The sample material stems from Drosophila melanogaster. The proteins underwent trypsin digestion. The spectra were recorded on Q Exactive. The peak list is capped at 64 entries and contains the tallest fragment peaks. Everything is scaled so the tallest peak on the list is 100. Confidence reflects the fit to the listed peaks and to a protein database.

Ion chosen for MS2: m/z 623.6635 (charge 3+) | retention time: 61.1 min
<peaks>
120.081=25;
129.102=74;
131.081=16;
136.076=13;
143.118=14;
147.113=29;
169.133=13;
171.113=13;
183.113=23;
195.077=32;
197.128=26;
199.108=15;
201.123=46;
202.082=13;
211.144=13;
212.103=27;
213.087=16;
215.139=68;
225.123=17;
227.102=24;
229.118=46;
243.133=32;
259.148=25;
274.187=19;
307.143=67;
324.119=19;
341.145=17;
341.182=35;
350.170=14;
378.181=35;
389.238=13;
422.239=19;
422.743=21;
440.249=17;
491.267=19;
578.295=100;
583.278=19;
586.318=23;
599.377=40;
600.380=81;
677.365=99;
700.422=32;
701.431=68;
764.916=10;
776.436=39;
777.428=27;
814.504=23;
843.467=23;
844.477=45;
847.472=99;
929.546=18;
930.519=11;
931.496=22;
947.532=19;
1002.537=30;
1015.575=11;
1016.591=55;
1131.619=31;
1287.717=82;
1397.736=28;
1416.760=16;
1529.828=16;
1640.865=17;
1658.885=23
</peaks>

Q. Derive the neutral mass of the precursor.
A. First m/z − 1.00728, then × 3: 1867.969 Da.

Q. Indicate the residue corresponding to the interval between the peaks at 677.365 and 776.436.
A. Delta = 99.071; match: valine (V) (residue mass 99.068).

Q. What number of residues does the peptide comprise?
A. Its length is 17 residues.

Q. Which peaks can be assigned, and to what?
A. 147.113 (y1); 307.143 (y2); 378.181 (y3); 491.267 (y4); 578.295 (y5); 677.365 (y6); 776.436 (y7); 847.472 (y8); 764.916 (y14^2); 212.103 (b2); 341.145 (b3); 583.278 (b5); 129.102 (y1-H2O); 1397.736 (y13-H2O); 1640.865 (y15-NH3); 195.077 (b2-NH3); 324.119 (b3-NH3); 341.182 (int. PDK); 440.249 (int. PDKV)

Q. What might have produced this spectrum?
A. NPELEPDKVAVVSLAC[Carbamidomethyl]K (99%)

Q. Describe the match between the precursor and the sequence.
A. The error is -1.4 ppm relative to the theoretical m/z of 623.6644.